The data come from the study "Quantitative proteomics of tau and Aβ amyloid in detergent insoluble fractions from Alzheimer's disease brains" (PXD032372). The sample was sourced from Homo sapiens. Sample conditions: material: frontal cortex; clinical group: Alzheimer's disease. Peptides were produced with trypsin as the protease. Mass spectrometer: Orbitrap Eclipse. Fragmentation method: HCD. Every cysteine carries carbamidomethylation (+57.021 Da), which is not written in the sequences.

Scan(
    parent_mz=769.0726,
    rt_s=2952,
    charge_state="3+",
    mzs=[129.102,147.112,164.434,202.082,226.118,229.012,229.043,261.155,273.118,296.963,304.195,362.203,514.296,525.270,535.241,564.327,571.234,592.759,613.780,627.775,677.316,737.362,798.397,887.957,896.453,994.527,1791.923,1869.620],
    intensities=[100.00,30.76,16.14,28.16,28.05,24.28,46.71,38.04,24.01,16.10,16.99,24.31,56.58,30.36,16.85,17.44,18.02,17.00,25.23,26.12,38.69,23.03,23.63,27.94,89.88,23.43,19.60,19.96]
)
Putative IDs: {"KNSAIPSELNEKQELVYTNK": "90%"}
Chemical formula: C100H165N27O35
Intensity explained: 60%
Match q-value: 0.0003
Protein match: Optineurin (OPTN, Q96CV9)
Location: 340-359
Neutral mass: 2304.196 Da
Peak assignments: 129.102 (y1-H2O), 147.112 (y1), 202.082 (internal-NS), 226.118 (b2-NH3), 261.155 (y2), 273.118 (internal-NSA), 362.203 (y3), 514.296 (b5), 525.270 (y4), 887.957 (y15-NH3++), 896.453 (y15++), 994.527 (y8), 1791.923 (y15)